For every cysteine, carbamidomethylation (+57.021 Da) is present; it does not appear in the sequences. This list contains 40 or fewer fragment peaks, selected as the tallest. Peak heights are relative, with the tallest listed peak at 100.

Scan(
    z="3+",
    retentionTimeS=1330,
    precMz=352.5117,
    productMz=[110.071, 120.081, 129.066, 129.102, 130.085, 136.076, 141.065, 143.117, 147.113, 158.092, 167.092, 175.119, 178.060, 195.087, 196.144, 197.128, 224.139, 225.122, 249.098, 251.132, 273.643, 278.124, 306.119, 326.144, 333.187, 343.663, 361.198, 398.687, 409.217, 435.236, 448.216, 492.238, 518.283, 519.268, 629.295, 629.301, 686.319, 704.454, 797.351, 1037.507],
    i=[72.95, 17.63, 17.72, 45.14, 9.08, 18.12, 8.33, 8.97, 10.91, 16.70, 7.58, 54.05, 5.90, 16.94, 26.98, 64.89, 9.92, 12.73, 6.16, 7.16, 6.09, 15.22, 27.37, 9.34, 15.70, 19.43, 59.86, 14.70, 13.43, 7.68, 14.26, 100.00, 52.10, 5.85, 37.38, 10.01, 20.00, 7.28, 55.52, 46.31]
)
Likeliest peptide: QLQGHMWR
Est. probability: 99%
Lower-ranked matches: none close
Monoisotopic mass: 1054.5131 Da
Error: +0.2 ppm
Intensity explained: 52%
Bonds covered: 5 of 7
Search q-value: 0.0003
Measured neutral mass: 1054.513 Da
Order not shown by the fragments: Q1-Q3
Fragment ions: 110.07 is immonium H, 158.09 is y1-NH3, 167.09 is int GH-CO, 175.12 is y1, 195.09 is int GH, 224.14 is b2-H2O, 225.12 is b2-NH3, 273.64 is b5-H2O++, 343.66 is y5++, 361.20 is y2, 409.22 is b4-H2O, 492.24 is y3, 629.30 is y4, 686.32 is y5, 797.35 is y6-NH3

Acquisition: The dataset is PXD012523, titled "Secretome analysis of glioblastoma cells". This sample is of Homo sapiens origin. Sample conditions: strain: LN308 glioblastoma cell line; material: conditioned medium (secretome); medium: serum-free DMEM; extract: ethanol-precipitated proteins, tryptic digest. Protein digestion was performed with trypsin. MS instrument: Q Exactive.